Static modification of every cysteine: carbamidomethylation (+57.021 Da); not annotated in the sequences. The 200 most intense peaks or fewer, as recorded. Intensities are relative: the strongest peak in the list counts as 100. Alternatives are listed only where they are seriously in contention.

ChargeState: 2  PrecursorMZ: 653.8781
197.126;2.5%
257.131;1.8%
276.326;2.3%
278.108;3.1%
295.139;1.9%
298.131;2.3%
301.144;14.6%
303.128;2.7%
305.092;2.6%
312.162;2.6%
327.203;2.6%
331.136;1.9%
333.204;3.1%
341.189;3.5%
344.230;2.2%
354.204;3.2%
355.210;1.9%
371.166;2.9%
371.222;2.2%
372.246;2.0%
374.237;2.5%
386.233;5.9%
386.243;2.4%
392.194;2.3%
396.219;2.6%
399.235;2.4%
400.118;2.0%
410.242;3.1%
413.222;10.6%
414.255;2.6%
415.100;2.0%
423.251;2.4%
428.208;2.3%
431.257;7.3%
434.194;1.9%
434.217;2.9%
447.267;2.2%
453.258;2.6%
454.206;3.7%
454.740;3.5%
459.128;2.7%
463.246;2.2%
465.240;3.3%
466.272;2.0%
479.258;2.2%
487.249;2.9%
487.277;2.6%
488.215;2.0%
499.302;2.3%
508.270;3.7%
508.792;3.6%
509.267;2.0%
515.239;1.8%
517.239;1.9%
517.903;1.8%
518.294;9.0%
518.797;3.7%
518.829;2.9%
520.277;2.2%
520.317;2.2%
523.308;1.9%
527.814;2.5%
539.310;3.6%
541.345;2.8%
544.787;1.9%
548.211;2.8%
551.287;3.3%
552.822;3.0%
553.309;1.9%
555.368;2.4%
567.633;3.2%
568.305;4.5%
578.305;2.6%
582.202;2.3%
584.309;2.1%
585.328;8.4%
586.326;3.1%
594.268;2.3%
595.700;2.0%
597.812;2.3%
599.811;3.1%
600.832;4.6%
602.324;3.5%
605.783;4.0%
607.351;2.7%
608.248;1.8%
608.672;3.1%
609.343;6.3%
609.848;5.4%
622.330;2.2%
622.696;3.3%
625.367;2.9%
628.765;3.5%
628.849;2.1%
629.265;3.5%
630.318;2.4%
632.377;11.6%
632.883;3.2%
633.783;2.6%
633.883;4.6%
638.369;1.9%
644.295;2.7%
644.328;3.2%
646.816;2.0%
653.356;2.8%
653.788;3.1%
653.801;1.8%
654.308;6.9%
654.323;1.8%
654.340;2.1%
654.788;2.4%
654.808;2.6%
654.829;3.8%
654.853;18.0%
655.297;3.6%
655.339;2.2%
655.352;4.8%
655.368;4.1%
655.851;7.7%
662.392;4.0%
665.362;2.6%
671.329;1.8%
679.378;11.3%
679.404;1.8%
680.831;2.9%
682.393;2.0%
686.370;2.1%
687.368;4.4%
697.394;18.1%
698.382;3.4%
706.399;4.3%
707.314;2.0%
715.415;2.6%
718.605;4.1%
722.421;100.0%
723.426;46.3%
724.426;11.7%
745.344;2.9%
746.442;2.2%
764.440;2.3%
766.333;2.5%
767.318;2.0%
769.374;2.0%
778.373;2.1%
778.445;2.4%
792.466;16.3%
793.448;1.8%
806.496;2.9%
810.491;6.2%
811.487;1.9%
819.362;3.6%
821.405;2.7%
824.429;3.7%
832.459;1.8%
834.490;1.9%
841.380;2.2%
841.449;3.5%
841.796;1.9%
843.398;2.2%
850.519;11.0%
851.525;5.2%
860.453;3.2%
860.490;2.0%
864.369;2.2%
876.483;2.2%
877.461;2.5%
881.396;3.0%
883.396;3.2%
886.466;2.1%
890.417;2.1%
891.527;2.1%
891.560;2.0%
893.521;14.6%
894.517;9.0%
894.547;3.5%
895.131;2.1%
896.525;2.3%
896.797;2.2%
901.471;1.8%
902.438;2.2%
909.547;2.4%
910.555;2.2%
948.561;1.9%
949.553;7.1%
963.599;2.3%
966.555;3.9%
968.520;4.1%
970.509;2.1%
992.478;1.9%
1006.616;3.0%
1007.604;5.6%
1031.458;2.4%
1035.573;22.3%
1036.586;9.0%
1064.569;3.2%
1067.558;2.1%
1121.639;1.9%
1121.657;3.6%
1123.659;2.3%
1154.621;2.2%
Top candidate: no reliable match

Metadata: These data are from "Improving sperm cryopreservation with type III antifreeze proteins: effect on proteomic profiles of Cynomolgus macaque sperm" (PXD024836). Conditions of this sample: organism: Macaca fascicularis; material: sperm. Proteolytic enzyme: trypsin. The instrument was timsTOF Pro.